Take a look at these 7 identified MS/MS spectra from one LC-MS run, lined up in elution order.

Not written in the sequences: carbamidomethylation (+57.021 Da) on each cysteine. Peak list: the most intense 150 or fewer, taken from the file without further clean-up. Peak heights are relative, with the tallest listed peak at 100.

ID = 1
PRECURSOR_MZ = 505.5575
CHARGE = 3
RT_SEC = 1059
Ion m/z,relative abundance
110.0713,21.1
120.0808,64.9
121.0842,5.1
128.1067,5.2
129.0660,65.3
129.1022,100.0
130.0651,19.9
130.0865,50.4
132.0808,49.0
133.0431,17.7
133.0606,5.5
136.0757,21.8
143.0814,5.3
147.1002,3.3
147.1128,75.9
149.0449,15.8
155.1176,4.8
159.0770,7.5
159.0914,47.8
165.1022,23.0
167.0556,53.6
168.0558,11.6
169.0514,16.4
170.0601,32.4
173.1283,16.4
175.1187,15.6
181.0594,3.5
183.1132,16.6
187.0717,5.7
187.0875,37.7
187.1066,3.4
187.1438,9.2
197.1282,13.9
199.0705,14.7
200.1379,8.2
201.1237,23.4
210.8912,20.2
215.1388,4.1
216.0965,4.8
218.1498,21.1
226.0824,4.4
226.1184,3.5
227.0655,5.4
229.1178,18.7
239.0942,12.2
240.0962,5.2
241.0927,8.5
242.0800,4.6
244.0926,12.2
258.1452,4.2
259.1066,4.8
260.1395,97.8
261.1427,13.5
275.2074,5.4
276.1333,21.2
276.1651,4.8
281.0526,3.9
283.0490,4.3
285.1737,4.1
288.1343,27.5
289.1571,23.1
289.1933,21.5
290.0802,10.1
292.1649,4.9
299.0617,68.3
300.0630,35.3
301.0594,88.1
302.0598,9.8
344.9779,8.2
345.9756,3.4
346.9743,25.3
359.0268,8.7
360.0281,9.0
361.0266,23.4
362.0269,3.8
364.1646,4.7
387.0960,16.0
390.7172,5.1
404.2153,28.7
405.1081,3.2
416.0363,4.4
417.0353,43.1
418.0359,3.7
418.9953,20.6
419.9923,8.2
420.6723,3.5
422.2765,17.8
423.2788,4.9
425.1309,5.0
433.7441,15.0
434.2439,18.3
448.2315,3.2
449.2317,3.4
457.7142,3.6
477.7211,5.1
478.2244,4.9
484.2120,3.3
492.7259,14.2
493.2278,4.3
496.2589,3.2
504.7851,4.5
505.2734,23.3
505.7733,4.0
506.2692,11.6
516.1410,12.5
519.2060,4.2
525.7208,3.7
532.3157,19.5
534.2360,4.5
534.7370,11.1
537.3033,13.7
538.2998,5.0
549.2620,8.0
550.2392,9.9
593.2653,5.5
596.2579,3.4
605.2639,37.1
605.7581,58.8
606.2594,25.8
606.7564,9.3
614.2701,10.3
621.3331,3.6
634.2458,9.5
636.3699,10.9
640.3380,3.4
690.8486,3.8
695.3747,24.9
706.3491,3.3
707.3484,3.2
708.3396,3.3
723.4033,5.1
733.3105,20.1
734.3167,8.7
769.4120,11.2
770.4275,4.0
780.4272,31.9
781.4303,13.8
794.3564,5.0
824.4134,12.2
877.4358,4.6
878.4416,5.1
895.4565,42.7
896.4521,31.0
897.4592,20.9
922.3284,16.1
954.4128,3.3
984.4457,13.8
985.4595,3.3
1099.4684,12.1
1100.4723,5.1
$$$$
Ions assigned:
147.1128: y1 +K
218.1498: y2 +A
404.2153: y4 +DA
695.3747: y6 +YK
824.4134: y7 +E
984.4457: y8 +C
492.7259: y8++
1099.4684: y9 +D
550.2392: y9++
614.2701: y10++ +Q
288.1343: b2 +TW
129.1022: y1-H2O
130.0865: y1-NH3
200.1379: y2-H2O
201.1237: y2-NH3
258.1452: y5-NH3++
484.2120: y8-NH3++
605.2639: y10-H2O++
605.7581: y10-NH3++
260.1395: a2
387.0960: internal-DCE-H2O
405.1081: internal-DCE
133.0431: immonium C(cam)
136.0757: immonium Y
159.0914: immonium W
261.1427: a2 13C
493.2278: y8++ 13C
606.2594: y10-NH3++ 13C
606.7564: y10-NH3++ 13C2
1100.4723: y9 13C
What it could be:
1) TWQDCEYKDAAK [99%]
Intensity explained: 33%; Measured neutral mass: 1513.651 Da
Likely interfering peptide: LDGSVDFKK (2+, m/z 504.77): b2 229.1178, y2 275.2074, y3 422.2765, y4 537.3033, y5 636.3699, y6 723.4033, y7 780.4272, y8 895.4565

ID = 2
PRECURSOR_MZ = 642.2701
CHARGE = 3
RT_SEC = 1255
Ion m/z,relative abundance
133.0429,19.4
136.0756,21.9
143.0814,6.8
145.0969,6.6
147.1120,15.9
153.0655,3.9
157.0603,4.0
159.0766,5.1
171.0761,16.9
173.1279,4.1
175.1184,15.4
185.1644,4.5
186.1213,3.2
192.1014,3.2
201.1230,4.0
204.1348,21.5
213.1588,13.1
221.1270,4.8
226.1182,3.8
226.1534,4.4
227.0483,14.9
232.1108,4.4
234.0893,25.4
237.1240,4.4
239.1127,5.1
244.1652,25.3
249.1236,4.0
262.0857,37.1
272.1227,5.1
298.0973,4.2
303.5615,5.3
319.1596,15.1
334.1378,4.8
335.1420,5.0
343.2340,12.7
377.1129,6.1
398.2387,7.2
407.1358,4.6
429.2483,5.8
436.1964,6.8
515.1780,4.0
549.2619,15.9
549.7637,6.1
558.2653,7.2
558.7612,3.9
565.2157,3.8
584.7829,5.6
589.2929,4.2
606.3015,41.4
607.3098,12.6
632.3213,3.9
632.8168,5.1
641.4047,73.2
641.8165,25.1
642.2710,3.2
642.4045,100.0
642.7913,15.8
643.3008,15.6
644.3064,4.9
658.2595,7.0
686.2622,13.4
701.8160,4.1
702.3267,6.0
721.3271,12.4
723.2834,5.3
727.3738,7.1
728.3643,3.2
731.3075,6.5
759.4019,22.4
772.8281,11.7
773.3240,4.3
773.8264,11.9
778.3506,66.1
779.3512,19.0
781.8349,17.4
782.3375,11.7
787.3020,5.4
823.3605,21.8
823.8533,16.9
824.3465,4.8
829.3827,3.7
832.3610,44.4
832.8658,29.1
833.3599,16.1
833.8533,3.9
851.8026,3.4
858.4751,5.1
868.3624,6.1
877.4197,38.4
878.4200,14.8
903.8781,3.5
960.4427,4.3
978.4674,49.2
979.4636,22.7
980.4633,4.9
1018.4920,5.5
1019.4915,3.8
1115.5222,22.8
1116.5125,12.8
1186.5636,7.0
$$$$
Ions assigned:
175.1184: y1 +R
436.1964: y3 +TC
606.3015: y5 +GL
721.3271: y6 +D
778.3506: y7 +G
877.4197: y8 +V
978.4674: y9 +T
1115.5222: y10 +H
558.2653: y10++
1186.5636: y11 +A
701.8160: y13++ +DT
781.8349: y14++ +C
832.3610: y15++ +T
262.0857: b2 +TC
549.2619: y10-H2O++
584.7829: y11-H2O++
772.8281: y14-H2O++
823.3605: y15-H2O++
234.0893: a2
335.1420: a3
642.2710: parent+++
173.1279: internal-TV-CO
201.1230: internal-TV
239.1127: internal-HT
272.1227: internal-VGD
377.1129: internal-TCD
133.0429: immonium C(cam)
549.7637: y10-H2O++ 13C
607.3098: y5 13C
773.3240: y14-H2O++ 13C
779.3512: y7 13C
782.3375: y14++ 13C
832.8658: y15++ 13C
833.3599: y15++ 13C2
878.4200: y8 13C
979.4636: y9 13C
980.4633: y9 13C2
What it could be:
1) TCTCDTAHTVGDGLTCR [99%]
Intensity explained: 49%; Measured neutral mass: 1923.788 Da

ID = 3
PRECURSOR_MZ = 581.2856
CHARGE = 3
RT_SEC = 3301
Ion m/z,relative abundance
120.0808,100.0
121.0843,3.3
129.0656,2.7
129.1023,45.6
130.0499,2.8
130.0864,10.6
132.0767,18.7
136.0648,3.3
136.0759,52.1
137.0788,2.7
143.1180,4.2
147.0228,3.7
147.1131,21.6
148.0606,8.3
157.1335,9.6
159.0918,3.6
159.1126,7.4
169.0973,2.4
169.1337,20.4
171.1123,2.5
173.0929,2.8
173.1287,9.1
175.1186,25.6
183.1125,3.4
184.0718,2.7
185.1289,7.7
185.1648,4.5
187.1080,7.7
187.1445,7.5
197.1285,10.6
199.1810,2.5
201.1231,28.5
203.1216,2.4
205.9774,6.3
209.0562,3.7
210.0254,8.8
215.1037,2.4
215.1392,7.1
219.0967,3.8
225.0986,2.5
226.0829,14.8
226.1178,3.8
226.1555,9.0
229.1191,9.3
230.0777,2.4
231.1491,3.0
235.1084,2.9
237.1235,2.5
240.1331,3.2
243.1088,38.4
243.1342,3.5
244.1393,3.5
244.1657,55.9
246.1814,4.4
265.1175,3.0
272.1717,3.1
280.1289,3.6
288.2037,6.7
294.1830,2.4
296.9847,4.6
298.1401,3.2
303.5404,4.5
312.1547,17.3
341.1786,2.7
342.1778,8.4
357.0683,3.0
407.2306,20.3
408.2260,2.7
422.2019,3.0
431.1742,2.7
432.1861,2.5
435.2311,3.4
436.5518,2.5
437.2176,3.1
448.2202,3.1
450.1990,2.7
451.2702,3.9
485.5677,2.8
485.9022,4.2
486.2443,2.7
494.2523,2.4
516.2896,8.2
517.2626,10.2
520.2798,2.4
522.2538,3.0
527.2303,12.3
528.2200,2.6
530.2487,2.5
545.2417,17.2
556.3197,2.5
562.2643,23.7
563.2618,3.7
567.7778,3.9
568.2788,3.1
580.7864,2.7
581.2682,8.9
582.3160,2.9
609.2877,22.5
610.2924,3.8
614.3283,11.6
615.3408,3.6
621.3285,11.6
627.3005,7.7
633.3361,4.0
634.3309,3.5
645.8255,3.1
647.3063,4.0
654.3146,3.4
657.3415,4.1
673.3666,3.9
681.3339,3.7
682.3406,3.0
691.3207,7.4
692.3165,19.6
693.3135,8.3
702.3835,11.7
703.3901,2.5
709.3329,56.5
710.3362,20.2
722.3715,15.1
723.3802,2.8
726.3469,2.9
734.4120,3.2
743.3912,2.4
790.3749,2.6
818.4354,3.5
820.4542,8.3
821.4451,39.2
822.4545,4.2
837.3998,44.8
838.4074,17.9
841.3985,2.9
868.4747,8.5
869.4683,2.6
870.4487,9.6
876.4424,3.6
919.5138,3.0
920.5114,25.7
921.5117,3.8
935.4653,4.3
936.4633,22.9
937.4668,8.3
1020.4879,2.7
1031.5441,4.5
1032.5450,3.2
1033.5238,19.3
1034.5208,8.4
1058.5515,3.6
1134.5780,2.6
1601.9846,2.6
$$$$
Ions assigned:
147.1131: y1 +K
244.1657: y2 +P
407.2306: y3 +Y
522.2538: y4 +D
609.2877: y5 +S
722.3715: y6 +L
837.3998: y7 +D
936.4633: y8 +V
1033.5238: y9 +P
517.2626: y9++
448.2202: b4
562.2643: b5 +N
709.3329: b6 +F
1020.4879: b9 +PVD
129.1023: y1-H2O
130.0864: y1-NH3
226.1555: y2-H2O
545.2417: b5-NH3
691.3207: b6-H2O
681.3339: a6
169.1337: internal-PV-CO
173.1287: internal-LS-CO
183.1125: internal-LS-H2O
187.1080: internal-VD-CO
197.1285: internal-PV
201.1231: internal-LS
215.1037: internal-VD
229.1191: internal-DL
312.1547: internal-PVD
431.1742: internal-DLSD
450.1990: internal-TSNF
627.3005: internal-PVDLSD
120.0808: immonium F
136.0759: immonium Y
121.0843: immonium F 13C
137.0788: immonium Y 13C
610.2924: y5 13C
682.3406: a6 13C
710.3362: b6 13C
723.3802: y6 13C
838.4074: y7 13C
937.4668: y8 13C
1034.5208: y9 13C
What it could be:
1) KMTSNFPVDLSDYPK [99%]
Intensity explained: 55%; Measured neutral mass: 1740.835 Da

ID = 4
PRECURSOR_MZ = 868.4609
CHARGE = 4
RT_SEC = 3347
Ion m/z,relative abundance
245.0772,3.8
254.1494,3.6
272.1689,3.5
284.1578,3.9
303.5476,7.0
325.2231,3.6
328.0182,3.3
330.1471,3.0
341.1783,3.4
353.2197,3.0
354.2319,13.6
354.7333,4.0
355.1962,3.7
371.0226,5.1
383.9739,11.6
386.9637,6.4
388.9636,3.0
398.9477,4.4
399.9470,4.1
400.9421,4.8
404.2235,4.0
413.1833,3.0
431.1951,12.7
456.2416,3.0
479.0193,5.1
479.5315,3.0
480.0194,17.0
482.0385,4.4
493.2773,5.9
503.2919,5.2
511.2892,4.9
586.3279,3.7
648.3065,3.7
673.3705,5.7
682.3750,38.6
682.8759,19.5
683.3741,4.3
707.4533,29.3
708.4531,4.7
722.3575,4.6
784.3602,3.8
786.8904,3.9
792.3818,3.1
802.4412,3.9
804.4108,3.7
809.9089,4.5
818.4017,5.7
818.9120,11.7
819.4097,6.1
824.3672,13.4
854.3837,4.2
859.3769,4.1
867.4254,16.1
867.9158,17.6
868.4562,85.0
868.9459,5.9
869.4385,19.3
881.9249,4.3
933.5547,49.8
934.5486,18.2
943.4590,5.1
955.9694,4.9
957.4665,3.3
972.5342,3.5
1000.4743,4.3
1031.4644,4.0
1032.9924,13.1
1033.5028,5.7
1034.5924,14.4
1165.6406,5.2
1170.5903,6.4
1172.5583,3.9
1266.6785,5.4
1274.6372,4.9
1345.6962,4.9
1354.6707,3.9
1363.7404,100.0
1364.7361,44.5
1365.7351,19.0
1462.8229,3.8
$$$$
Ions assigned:
272.1689: y2 +PR
707.4533: y6
354.2319: y6++
933.5547: y8 +PE
1034.5924: y9 +T
1165.6406: y10 +M
1266.6785: y11 +T
1363.7404: y12 +P
682.3750: y12++
1462.8229: y13 +V
254.1494: b3 +VGP
353.2197: b4 +V
511.2892: b6 +SA
804.4108: b17++
673.3705: y12-H2O++
493.2773: b6-H2O
325.2231: a4
868.4562: parent++++
245.0772: internal-DE
330.1471: internal-PTM
355.1962: internal-PVSA
431.1951: internal-PTMT
354.7333: y6++ 13C
682.8759: y12++ 13C
683.3741: y12++ 13C2
708.4531: y6 13C
1364.7361: y12 13C
1365.7351: y12 13C2
What it could be:
1) VGPVSAVGVTAPKDEAETTQAVPTMTPEPPIKPR [90%]
Intensity explained: 60%; Measured neutral mass: 3469.814 Da

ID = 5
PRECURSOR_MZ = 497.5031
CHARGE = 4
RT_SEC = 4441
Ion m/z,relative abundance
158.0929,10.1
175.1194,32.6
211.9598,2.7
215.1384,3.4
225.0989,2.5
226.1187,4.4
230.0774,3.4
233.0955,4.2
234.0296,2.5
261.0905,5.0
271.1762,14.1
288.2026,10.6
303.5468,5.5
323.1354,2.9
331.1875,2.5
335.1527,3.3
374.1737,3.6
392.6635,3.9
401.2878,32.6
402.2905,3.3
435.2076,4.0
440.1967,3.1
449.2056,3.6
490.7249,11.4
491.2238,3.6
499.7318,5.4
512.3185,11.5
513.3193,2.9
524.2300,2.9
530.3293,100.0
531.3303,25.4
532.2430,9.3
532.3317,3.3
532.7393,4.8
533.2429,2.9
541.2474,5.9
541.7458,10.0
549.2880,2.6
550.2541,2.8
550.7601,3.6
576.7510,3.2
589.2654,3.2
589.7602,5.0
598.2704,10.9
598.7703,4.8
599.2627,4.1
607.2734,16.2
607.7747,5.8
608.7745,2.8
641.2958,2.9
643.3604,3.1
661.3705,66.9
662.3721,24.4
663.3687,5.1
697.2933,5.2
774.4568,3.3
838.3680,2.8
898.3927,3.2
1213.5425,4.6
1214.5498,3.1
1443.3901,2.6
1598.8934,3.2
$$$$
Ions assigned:
175.1194: y1 +R
288.2026: y2 +L
661.3705: y6
331.1875: y6++
774.4568: y7 +L
435.2076: b8++
499.7318: b9++ +E
1213.5425: b12 +GTG
607.2734: b12++
158.0929: y1-NH3
271.1762: y2-NH3
643.3604: y6-H2O
490.7249: b9-H2O++
598.2704: b12-H2O++
491.2238: b9-H2O++ 13C
598.7703: b12-H2O++ 13C
607.7747: b12++ 13C
662.3721: y6 13C
1214.5498: b12 13C
What it could be:
1) EGHVM[Oxidation]LSVEGTGLQASSLR [90%]
Intensity explained: 42%; Measured neutral mass: 1985.983 Da

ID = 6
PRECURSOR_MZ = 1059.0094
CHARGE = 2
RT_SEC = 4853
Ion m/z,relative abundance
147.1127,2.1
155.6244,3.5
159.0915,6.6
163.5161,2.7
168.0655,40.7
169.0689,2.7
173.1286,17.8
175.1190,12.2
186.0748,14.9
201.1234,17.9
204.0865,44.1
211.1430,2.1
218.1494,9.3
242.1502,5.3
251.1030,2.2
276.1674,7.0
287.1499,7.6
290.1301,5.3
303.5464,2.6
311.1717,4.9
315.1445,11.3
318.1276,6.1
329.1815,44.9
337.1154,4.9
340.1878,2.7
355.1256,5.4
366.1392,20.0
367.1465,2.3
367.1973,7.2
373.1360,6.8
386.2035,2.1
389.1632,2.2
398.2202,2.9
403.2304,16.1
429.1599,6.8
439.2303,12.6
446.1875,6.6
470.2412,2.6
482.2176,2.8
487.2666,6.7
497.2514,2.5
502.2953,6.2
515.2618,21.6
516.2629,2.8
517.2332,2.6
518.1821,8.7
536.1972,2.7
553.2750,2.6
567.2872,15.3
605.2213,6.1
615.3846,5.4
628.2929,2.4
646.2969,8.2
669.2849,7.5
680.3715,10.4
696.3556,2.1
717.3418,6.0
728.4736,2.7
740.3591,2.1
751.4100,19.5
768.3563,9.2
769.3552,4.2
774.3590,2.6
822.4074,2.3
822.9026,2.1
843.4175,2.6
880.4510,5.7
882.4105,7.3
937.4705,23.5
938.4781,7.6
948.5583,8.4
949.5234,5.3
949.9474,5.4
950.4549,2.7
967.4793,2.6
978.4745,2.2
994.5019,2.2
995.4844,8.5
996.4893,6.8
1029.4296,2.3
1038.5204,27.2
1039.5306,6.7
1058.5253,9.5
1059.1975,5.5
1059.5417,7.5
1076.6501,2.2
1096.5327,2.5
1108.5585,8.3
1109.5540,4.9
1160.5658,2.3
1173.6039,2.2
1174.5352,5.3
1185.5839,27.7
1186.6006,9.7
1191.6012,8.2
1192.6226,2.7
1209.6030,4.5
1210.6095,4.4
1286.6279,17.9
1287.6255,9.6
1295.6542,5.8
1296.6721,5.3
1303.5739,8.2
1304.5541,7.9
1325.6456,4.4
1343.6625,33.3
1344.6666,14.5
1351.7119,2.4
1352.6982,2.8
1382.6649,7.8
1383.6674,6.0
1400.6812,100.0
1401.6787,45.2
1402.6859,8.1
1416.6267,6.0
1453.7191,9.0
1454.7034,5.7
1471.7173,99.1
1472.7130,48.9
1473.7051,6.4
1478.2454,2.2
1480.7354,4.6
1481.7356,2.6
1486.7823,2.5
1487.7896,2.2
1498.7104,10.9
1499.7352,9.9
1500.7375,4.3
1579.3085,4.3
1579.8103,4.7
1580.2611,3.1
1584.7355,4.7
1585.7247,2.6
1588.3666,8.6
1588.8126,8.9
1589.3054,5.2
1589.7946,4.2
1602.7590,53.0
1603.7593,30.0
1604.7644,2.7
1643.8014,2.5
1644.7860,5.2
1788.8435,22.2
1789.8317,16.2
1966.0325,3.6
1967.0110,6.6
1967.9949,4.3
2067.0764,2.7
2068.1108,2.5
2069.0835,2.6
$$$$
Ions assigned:
175.1190: y1 +R
276.1674: y2 +T
439.2303: y3 +Y
567.2872: y4 +Q
680.3715: y5 +L
751.4100: y6 +A
880.4510: y7 +E
937.4705: y8 +G
1038.5204: y9 +T
1185.5839: y10 +F
1286.6279: y11 +T
1343.6625: y12 +G
1400.6812: y13 +G
1471.7173: y14 +A
1602.7590: y15 +M
1788.8435: y16 +W
201.1234: b2 +SL
329.1815: b3 +Q
515.2618: b4 +W
646.2969: b5 +M
717.3418: b6 +A
774.3590: b7 +G
1325.6456: y12-H2O
1382.6649: y13-H2O
1453.7191: y14-H2O
1454.7034: y14-NH3
1584.7355: y15-H2O
949.9474: y17-H2O++
311.1717: b3-H2O
497.2514: b4-H2O
628.2929: b5-H2O
173.1286: a2
487.2666: a4
242.1502: internal-LQ
287.1499: internal-QW-CO
290.1301: internal-WM-CO
315.1445: internal-QW
318.1276: internal-WM
389.1632: internal-WMA
446.1875: internal-QWM
159.0915: immonium W
516.2629: b4 13C
938.4781: y8 13C
950.4549: y17-H2O++ 13C
1039.5306: y9 13C
1287.6255: y11 13C
1344.6666: y12 13C
1383.6674: y13-H2O 13C
1401.6787: y13 13C
1402.6859: y13 13C2
1472.7130: y14 13C
1473.7051: y14 13C2
1603.7593: y15 13C
1604.7644: y15 13C2
1789.8317: y16 13C
What it could be:
1) SLQWMAGGTFTGEALQYTR [99%]
Intensity explained: 62%; Measured neutral mass: 2116.004 Da

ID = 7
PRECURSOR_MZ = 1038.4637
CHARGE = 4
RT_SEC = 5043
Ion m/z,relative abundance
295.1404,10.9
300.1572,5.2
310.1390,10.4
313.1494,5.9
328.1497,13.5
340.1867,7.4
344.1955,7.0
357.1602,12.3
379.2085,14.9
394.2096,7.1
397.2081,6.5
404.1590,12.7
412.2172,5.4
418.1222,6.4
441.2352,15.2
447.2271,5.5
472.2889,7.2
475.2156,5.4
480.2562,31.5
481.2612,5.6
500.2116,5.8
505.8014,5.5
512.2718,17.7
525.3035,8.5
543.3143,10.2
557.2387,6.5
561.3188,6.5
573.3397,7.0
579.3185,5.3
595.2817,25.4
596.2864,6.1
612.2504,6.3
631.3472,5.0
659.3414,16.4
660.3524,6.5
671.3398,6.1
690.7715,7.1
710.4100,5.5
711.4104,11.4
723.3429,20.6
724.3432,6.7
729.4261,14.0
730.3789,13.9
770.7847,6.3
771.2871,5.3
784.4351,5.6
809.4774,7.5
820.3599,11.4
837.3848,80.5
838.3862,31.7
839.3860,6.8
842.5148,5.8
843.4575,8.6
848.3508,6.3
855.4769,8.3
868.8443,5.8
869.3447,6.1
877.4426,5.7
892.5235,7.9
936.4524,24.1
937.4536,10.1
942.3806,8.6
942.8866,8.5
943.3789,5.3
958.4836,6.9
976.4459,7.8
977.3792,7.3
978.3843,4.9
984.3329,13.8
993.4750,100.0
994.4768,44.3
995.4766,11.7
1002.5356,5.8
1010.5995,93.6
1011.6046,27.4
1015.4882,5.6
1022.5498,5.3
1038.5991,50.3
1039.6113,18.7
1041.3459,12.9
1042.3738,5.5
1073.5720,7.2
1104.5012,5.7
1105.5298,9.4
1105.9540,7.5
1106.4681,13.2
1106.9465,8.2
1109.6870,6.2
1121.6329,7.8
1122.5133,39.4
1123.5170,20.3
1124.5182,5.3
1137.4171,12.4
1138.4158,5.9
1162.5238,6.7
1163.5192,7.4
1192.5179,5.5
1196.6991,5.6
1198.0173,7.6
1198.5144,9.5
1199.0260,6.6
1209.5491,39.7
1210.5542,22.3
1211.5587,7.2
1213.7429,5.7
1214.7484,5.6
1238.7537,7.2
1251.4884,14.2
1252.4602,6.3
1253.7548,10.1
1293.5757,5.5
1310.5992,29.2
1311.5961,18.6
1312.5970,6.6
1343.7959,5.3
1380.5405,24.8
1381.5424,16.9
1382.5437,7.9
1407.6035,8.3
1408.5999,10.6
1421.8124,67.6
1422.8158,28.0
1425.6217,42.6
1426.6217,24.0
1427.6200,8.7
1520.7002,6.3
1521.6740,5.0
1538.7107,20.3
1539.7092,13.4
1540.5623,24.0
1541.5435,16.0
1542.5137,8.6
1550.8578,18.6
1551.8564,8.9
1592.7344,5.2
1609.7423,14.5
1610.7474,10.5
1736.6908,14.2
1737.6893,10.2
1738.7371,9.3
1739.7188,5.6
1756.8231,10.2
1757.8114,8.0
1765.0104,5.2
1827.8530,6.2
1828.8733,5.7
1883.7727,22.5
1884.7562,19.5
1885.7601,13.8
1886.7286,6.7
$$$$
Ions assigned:
379.2085: y3 +FGR
480.2562: y4 +T
595.2817: y5 +D
723.3429: y6 +Q
837.3848: y7 +N
936.4524: y8 +V
993.4750: y9 +G
1122.5133: y10 +E
1209.5491: y11 +S
1310.5992: y12 +T
1425.6217: y13 +D
1538.7107: y14 +L
1609.7423: y15 +A
1756.8231: y16 +F
1827.8530: y17 +A
404.1590: b3 +DKC
984.3329: b7
1041.3459: b8 +G
1251.4884: b10 +PL
1380.5405: b11 +E
690.7715: b11++
1540.5623: b12 +C
770.7847: b12++
1736.6908: b14 +PV
868.8443: b14++
1883.7727: b15 +F
942.3806: b15++
1105.9540: b18++ +PTE
1198.0173: b20++ +LA
820.3599: y7-NH3
976.4459: y9-NH3
1104.5012: y10-H2O
1192.5179: y11-NH3
1293.5757: y12-NH3
1407.6035: y13-H2O
1408.5999: y13-NH3
1520.7002: y14-H2O
1521.6740: y14-NH3
1592.7344: y15-NH3
300.1572: internal-ALD
310.1390: internal-PTE-H2O
328.1497: internal-PTE
340.1867: internal-PLE
344.1955: internal-PVF
357.1602: internal-CPV
397.2081: internal-GPLE
418.1222: internal-CPC
441.2352: internal-PTEL
447.2271: internal-FALD
475.2156: internal-FPTE
512.2718: internal-PTELA
659.3414: internal-PTELAF
671.3398: internal-PVFPTE
481.2612: y4 13C
596.2864: y5 13C
724.3432: y6 13C
771.2871: b12++ 13C
838.3862: y7 13C
839.3860: y7 13C2
869.3447: b14++ 13C
937.4536: y8 13C
942.8866: b15++ 13C
994.4768: y9 13C
995.4766: y9 13C2
1123.5170: y10 13C
1124.5182: y10 13C2
1198.5144: b20++ 13C
1199.0260: b20++ 13C2
1210.5542: y11 13C
1211.5587: y11 13C2
1311.5961: y12 13C
1312.5970: y12 13C2
1381.5424: b11 13C
1382.5437: b11 13C2
1426.6217: y13 13C
1427.6200: y13 13C2
1539.7092: y14 13C
1610.7474: y15 13C
1737.6893: b14 13C
What it could be:
1) DKCPCCYGPLECPVFPTELAFALDTSEGVNQDTFGR [98%]
Intensity explained: 60%; Measured neutral mass: 4149.826 Da

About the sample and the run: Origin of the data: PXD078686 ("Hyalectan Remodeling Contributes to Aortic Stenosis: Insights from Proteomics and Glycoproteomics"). The sample was taken from Homo sapiens. Experimental condition: material: aortic valve leaflet; extract: 4 M guanidine hydrochloride extract (core matrisome), deglycosylated. The protease used was trypsin. Spectra were acquired by HCD fragmentation; the instrument was Q Exactive HF.